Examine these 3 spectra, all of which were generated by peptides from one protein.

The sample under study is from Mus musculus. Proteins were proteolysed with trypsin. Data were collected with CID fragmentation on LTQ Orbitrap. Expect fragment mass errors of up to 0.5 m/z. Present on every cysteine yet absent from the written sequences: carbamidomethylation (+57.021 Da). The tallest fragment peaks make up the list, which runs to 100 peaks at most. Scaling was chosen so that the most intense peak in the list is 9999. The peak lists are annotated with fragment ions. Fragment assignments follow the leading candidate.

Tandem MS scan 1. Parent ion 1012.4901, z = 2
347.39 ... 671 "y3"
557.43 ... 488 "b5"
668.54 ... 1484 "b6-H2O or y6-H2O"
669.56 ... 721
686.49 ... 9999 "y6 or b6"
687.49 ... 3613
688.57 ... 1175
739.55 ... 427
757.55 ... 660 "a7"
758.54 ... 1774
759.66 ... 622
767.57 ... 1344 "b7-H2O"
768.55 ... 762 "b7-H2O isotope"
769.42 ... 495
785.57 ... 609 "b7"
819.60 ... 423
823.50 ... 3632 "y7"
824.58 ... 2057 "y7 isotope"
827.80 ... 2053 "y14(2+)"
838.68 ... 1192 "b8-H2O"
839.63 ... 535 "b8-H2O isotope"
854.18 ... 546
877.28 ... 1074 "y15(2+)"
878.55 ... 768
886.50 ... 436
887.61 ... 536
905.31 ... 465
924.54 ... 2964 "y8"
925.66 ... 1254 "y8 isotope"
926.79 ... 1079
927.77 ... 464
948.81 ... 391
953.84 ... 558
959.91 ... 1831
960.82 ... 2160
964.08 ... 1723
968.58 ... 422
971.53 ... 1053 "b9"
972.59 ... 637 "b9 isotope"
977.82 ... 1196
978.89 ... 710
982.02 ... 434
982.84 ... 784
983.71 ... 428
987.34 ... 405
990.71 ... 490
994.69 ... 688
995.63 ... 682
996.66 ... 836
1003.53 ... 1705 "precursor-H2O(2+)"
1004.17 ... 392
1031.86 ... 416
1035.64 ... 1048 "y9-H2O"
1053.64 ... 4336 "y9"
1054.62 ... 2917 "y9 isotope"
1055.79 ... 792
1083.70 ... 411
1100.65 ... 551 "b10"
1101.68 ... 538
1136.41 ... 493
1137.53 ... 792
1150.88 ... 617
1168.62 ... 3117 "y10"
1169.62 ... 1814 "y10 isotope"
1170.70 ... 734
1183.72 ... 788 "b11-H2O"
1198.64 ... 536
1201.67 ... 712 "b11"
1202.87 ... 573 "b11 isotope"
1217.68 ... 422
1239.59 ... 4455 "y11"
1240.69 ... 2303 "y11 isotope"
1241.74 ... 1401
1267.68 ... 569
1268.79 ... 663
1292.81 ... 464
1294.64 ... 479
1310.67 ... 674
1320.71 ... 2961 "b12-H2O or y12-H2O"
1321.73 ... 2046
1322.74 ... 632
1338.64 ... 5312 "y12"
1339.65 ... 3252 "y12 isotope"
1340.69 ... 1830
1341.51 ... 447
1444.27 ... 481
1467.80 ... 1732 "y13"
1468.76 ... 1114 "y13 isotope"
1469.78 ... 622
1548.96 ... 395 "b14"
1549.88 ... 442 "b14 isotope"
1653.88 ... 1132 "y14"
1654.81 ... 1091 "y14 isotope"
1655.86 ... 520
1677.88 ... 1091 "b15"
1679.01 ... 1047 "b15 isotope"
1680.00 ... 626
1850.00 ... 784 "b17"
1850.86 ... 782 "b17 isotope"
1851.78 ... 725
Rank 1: ATVVWEVADETHPLEGDR
Assignment confidence: high, 99%
Alternatives: none

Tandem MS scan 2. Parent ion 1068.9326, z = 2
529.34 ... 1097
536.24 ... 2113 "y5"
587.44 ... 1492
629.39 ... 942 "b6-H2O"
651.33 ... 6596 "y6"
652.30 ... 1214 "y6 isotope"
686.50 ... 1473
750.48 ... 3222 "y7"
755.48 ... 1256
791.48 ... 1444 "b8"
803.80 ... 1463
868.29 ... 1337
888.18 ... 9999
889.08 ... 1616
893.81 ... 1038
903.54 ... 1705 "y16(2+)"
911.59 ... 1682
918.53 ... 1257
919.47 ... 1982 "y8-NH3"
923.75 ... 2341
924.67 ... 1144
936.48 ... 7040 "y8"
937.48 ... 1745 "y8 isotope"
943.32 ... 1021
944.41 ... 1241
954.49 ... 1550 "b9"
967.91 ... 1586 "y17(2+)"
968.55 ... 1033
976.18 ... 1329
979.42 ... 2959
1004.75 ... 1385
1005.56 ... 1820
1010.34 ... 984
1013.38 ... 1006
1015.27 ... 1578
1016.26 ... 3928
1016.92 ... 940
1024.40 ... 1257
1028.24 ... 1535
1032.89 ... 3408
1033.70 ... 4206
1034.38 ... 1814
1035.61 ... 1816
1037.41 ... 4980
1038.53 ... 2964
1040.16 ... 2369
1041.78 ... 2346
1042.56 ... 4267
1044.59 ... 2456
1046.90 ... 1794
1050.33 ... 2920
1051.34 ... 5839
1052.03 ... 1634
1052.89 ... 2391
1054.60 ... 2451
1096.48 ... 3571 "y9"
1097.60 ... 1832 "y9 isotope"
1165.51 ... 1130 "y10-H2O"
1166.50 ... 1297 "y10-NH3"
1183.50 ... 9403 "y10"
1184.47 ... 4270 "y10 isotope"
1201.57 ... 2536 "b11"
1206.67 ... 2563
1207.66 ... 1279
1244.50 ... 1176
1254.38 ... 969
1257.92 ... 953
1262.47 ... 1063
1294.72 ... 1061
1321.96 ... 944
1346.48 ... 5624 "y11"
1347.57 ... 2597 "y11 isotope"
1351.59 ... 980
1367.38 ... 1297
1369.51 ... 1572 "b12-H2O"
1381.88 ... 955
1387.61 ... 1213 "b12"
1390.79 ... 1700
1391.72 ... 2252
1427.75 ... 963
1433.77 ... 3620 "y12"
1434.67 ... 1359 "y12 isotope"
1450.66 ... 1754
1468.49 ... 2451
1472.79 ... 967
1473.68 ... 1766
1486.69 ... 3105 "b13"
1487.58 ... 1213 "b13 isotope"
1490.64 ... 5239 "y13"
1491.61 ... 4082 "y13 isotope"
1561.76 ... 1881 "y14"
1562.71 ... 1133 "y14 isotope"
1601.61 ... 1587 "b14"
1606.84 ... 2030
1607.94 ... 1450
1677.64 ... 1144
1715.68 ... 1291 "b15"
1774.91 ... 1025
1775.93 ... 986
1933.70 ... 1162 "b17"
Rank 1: TTEEDAGSYSCWVDNAM(+15.99)GK
Assignment confidence: high, 99%
Alternatives: none

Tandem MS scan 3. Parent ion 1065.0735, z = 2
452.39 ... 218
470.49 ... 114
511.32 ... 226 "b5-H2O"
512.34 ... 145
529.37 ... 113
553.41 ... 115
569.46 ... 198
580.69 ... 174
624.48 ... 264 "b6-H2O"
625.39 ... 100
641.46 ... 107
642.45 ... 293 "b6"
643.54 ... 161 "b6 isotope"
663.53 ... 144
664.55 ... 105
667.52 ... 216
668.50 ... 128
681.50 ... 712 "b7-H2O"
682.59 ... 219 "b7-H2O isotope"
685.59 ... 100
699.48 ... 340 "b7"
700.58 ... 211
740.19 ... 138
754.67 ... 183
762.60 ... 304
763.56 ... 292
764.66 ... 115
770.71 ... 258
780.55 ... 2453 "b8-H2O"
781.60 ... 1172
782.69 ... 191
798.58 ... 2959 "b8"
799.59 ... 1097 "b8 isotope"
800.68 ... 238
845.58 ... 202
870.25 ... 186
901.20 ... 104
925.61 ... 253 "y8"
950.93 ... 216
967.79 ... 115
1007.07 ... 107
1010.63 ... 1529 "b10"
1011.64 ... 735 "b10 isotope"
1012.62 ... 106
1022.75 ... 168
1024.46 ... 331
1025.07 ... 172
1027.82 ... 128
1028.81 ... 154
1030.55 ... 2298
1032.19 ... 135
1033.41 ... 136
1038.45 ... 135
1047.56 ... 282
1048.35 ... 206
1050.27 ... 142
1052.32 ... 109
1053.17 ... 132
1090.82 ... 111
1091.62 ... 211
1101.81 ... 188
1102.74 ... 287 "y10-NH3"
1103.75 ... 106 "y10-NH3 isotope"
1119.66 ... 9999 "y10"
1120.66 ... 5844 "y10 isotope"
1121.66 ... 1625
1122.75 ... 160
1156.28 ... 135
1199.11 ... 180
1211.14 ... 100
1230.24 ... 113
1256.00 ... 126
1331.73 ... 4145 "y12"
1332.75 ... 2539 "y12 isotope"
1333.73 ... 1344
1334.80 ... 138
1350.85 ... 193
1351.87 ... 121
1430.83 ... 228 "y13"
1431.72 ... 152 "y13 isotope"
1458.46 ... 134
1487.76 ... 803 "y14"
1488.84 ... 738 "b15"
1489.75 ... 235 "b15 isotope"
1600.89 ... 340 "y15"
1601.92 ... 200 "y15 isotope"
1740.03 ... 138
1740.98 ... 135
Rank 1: TQVTVLGVPDPPGNLHLSER
Assignment confidence: high, 99%
Alternatives: none

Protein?
Neural cell adhesion molecule L1-like protein (Chl1, P70232).

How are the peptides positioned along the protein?
ATVVWEVADETHPLEGDR (453-470), TTEEDAGSYSCWVDNAMGK (484-502), TQVTVLGVPDPPGNLHLSER (604-623).

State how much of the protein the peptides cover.
Coverage by residue: 57 of 1209 (5%).